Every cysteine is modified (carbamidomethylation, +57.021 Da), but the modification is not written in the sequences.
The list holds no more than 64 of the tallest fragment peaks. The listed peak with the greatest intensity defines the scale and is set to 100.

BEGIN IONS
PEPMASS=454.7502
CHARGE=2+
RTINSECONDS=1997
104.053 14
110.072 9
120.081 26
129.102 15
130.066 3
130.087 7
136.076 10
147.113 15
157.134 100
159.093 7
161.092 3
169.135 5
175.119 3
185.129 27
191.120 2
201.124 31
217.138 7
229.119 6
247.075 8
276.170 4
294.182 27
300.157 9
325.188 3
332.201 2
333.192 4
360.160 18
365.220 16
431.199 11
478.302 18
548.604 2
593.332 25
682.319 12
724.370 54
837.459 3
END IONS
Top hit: ALMDLAFK (confident, 99%)
Molecular formula: C42H69N9O11S | Calculated mass: 907.4837 Da | Precursor error: +2.3 ppm | Share of listed intensity explained: 86% | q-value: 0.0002
Fragment annotation: y1 147.113, y2 294.182, y3 365.220, y4 478.302, y5 593.332, y6 724.370, y7 837.459, b2 185.129, b4 431.199, y1-H2O 129.102, y1-NH3 130.087, y2-H2O 276.170, a2 157.134, int DL-CO 201.124, int DL 229.119, int MD 247.075, int DLA 300.157, int LMD 360.160, immonium M 104.053, immonium F 120.081

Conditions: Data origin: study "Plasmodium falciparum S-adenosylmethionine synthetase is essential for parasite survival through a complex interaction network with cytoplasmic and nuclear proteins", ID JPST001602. Recorded for this sample: organism: Plasmodium falciparum; strain: NF54; extract: streptavidin pull-down of biotinylated proteins; method: nanoLC-MS/MS Orbitrap Exploris 480 DDA positive mode. The protease used was trypsin. Tandem mass spectra were obtained by HCD.